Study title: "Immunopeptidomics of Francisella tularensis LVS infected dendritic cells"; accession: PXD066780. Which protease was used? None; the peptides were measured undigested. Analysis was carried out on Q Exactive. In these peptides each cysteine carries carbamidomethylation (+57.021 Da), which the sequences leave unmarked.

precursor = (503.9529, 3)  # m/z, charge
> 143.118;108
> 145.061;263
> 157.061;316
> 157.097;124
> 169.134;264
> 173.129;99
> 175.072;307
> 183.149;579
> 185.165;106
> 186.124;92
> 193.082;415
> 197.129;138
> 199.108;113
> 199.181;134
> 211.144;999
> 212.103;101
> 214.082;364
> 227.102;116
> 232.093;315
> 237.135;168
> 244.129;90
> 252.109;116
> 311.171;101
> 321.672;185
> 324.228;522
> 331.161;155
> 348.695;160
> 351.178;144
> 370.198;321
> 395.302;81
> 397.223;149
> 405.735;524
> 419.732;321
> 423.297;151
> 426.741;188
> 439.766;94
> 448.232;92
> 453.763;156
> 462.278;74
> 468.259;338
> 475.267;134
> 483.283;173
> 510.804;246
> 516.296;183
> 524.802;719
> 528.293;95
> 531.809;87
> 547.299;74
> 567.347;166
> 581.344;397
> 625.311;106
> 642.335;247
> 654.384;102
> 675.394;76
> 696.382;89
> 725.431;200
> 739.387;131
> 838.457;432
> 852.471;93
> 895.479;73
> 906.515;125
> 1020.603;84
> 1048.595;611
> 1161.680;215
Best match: YKVHNPVPLIVGSS, 0.99
Mods: none | Formula: C70H112N18O19 | Theoretical neutral mass: 1508.8351 Da | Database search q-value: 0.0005 | Organism: Mus musculus | Precursor neutral mass: 1508.837 Da | Order not shown by the fragments: Y1-H4, V11-G12
Explained peaks:
* 211.144 = PL internal
* 524.802 = b_9²⁺
* 1048.595 = b_9
* 183.149 = PL-CO internal
* 324.228 = PLI internal
* 838.457 = b_7
* 193.082 = y_2
* 581.344 = b_10²⁺
* 468.259 = b_8²⁺
* 370.198 = b_6²⁺
* 419.732 = b_7²⁺
* 232.093 = y_3-H2O
* 175.072 = y_2-H2O
* 169.134 = PV-CO internal
* 145.061 = GS internal
* 642.335 = b_5
* 1161.680 = b_10
* 321.672 = b_5²⁺
* 237.135 = VH internal
* 567.347 = PLIVGS internal
* 331.161 = y_4-H2O
* 423.297 = VPLI internal
* 351.178 = VHN internal
* 197.129 = PV internal
* 739.387 = b_6
* 157.097 = VG internal
* 252.109 = HN internal
* 625.311 = b_5-NH3
* 654.384 = y_7-H2O
* 212.103 = NP internal
* 311.171 = NPV internal
* 528.293 = b_4
* 448.232 = VHNP internal
* 244.129 = VGS internal
* 1020.603 = a_9